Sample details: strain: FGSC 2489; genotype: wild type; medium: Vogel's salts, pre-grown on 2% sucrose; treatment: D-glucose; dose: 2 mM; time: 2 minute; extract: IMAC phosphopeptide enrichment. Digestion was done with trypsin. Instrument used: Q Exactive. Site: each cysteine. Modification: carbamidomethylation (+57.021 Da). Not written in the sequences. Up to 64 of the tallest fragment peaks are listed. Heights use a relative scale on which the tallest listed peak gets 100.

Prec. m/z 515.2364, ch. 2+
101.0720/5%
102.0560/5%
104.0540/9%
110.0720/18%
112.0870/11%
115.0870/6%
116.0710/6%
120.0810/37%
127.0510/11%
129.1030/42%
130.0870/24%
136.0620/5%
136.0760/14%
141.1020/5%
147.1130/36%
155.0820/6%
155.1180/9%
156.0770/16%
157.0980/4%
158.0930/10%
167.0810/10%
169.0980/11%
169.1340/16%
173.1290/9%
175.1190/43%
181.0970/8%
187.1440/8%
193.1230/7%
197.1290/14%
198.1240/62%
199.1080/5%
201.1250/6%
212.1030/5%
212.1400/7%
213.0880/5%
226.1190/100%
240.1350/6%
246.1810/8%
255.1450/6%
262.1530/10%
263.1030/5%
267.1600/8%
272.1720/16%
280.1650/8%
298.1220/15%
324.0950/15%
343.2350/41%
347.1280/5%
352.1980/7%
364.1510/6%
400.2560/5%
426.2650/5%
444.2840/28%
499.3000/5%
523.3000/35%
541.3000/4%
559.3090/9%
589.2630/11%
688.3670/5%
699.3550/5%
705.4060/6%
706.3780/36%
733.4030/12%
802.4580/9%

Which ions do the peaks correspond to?
y1 +K 147.1130 | y2 +V 246.1810 | y3 +P 343.2350 | y4 +T 444.2840 | y5 +D 559.3090 | y6 +F 706.3780 | b3 +S[Phospho]GV 324.0950 | y1-H2O 129.1030 | y1-NH3 130.0870 | y5-H2O 541.3000 | y6-H2O 688.3670 | b2-H3PO4 127.0510 | b3-H3PO4 226.1190 | b6-H3PO4 589.2630 | internal FDT 364.1510 | immonium F 120.0810

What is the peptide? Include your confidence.
#1 S[Phospho]GVFDTPVK [99%]

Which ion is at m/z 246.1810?
Assignment for m/z 246.1810: y2, i.e. the last 2 residues (VK), charge 1+.

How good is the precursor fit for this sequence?
The calculated m/z comes out at 515.2363, for an error of +0.3 ppm.

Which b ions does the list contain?
b3.